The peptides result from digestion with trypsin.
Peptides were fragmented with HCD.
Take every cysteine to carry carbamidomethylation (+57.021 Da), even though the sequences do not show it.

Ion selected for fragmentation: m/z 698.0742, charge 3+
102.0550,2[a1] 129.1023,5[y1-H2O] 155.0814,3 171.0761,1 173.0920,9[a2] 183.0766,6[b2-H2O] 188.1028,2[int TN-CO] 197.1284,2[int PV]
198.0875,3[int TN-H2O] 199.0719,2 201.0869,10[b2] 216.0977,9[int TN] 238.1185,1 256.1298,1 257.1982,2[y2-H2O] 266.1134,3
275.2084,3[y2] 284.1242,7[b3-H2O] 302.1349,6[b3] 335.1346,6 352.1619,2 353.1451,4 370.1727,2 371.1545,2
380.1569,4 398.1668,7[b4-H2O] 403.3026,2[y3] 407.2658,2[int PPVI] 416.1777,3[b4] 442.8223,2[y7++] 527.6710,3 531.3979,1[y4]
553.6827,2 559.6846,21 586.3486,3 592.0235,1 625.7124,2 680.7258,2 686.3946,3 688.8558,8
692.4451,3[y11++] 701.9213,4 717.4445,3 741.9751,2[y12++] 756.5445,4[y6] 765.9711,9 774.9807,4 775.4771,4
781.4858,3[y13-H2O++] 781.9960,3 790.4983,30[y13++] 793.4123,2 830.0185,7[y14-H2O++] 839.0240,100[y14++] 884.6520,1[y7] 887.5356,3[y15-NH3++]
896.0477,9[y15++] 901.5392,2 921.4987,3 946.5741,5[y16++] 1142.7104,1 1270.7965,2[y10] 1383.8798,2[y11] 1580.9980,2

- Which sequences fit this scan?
  EATNPPVIQEEKPKKKKK - firm

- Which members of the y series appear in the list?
  y2, y3, y4, y6, y7, y10, y11, y12, y13, y14, y15 and y16.